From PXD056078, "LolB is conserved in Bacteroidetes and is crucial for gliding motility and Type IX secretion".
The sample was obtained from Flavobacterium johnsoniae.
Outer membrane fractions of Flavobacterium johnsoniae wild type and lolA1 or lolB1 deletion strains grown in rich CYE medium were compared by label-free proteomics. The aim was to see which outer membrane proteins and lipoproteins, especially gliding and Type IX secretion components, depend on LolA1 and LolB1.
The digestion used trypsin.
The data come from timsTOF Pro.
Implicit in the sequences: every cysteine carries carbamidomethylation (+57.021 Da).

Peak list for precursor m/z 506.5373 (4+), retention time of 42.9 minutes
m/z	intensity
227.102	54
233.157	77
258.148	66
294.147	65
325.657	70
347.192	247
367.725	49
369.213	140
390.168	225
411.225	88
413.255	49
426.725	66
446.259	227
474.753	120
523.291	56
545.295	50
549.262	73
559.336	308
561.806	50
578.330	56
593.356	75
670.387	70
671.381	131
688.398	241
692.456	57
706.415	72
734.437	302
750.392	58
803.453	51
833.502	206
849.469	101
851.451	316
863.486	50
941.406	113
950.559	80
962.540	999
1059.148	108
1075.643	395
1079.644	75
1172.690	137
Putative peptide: LHRDVIVELPYEIVAEK
Probability correct: 0.99
Runners-up: none close
Molecular formula: C93H151N23O27
Theoretical neutral mass: 2022.1150 Da
Error: +2.5 ppm
Bonds covered: 9 of 16
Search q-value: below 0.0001
Protein's organism: Flavobacterium johnsoniae
Stretches of unproven order: L1-I6, A15-K17
Fragment matches: 258.148 (y(2)-H2O) | 347.192 (y(3)) | 367.725 (b(6)^2) | 390.168 (PYE internal) | 446.259 (y(4)) | 474.753 (y(8)^2) | 559.336 (y(5)) | 578.330 (b(10)-NH3^2) | 670.387 (y(6)-H2O) | 688.398 (y(6)) | 734.437 (b(6)) | 833.502 (b(7)) | 851.451 (y(7)) | 962.540 (b(8)) | 1075.643 (b(9)) | 1172.690 (b(10))